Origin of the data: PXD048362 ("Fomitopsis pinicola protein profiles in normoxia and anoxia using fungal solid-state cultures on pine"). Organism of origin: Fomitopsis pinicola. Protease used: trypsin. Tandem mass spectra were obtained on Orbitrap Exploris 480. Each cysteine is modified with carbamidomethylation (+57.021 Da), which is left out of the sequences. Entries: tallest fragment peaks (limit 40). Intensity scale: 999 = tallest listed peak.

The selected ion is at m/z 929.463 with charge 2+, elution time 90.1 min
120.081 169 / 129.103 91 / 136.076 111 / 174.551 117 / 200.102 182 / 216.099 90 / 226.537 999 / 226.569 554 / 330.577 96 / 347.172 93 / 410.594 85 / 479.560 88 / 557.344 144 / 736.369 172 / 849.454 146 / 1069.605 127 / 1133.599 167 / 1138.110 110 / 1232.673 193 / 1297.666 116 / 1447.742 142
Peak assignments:
736.37,y6
849.45,y7
1133.60,y10
200.10,b2
347.17,b3
557.34,y5-CH4SO
1069.61,y10-CH4SO
1232.67,y11-CH4SO
120.08,Imm-F
136.08,Imm-Y
First choice: QAFSQYGNILDSIVM[Oxidation]R (good, 90%)
Modified residues: oxidation on M15 | Chemical formula: C81H128N22O26S | Theoretical neutral mass: 1856.9091 Da | Backbone bonds with an ion: 5 of 15 | Protein: RRM domain-containing protein (FOMPIDRAFT_1022753, S8FWH4) | Location: 21-36 | Measured neutral mass: 1856.911 Da